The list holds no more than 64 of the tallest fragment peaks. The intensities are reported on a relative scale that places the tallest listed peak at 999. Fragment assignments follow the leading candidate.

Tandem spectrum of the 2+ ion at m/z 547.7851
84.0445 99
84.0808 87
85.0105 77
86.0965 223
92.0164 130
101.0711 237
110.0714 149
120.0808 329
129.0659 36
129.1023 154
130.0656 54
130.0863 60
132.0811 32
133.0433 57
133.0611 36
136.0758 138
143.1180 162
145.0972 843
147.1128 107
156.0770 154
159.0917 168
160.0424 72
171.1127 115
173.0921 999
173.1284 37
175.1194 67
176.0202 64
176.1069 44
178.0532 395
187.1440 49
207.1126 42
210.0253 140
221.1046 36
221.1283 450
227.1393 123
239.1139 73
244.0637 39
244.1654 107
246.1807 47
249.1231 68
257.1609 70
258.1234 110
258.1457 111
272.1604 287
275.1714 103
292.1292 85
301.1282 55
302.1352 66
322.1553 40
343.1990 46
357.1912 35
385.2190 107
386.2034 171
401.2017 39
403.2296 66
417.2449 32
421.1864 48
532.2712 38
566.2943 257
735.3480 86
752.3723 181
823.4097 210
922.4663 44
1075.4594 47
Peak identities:
ion	m/z
y1 +K	147.1128
y2 +Q	275.1714
y3 +Q	403.2296
y4 +Y	566.2943
y5 +W	752.3723
y6 +A	823.4097
b2 +TA	173.0921
b3 +V	272.1604
b4 +A	343.1990
y1-H2O	129.1023
y1-NH3	130.0863
y2-H2O	257.1609
y2-NH3	258.1457
y3-H2O	385.2190
y3-NH3	386.2034
y5-NH3	735.3480
a2	145.0972
a3	244.1654
internal-AV-CO	143.1180
internal-AV	171.1127
internal-AW	258.1234
internal-YQ	292.1292
internal-VAW	357.1912
internal-AWY	421.1864
imm. Q-NH3	84.0445
imm. K-NH3	84.0808
imm. Q	101.0711
imm. Y	136.0758
imm. W	159.0917
Assignment: TAVAWYQQK
Probability: 99%
Modifications: none
Calculated mass: 1093.5556 Da
Cleavages seen: 7 of 8

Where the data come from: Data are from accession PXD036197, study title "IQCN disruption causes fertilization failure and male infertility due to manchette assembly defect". The sample under study is from Mus musculus. The study examines how loss of the IQ-motif protein IQCN causes sperm head defects and fertilization failure. Calmodulin was immunoprecipitated from testes of wild-type and Iqcn knockout mice (two per group) and co-precipitated proteins were quantified label-free by LC-MS to find calmodulin-binding proteins altered by IQCN loss. The digesting enzyme was trypsin. The mass spectrometer was Q Exactive HF. The peak lists were processed by MaxQuant, which moves fragments of known charge to their 1+ m/z.